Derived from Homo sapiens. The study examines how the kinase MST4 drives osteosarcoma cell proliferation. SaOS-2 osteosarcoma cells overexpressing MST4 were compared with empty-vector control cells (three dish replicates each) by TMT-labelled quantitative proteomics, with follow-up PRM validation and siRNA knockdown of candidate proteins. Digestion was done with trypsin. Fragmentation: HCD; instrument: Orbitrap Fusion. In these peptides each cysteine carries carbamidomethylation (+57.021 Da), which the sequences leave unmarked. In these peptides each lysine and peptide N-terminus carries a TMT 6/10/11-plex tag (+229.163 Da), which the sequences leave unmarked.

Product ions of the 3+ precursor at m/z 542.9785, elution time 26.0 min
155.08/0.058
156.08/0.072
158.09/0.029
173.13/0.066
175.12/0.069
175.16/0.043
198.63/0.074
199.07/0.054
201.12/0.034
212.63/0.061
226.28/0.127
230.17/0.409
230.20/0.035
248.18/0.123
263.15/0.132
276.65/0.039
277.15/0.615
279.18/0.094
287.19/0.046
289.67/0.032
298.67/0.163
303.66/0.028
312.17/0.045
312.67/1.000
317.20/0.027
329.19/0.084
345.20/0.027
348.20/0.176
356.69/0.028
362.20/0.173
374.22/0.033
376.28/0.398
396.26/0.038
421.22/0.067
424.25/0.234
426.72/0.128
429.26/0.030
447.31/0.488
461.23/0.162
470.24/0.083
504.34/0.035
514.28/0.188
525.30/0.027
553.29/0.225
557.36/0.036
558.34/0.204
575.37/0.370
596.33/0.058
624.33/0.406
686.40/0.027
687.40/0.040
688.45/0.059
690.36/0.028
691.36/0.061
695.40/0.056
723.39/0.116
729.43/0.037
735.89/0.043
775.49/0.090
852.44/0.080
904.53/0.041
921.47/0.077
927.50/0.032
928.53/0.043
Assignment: GHEAVESLQAK
ID confidence: very strong, 99%
Competing matches: none found
PTMs: only the fixed ones; Calculated monoisotopic mass: 1625.9143 Da; Precursor mass error: -0.4 ppm; Backbone bonds with an ion: 10 of 10; Protein: Bridge-like lipid transfer protein family member 3A (BLTP3A, Q6BDS2); Position in protein: 968-978; Precursor neutral mass: 1625.914 Da; Order taken from the database: none
Peak annotations:
376.28 y1
447.31 y2
575.37 y3
775.49 y5
904.53 y6
287.19 b1
424.25 b2
212.63 b2²⁺
553.29 b3
277.15 b3²⁺
624.33 b4
312.67 b4²⁺
723.39 b5
362.20 b5²⁺
852.44 b6
426.72 b6²⁺
470.24 b7²⁺
557.36 y3-H2O
558.34 y3-NH3
303.66 b4-H2O²⁺
921.47 b7-H2O
461.23 b7-H2O²⁺
396.26 a2
525.30 a3
596.33 a4
695.40 a5
173.13 internal SL-CO
201.12 internal SL
230.17 tag ion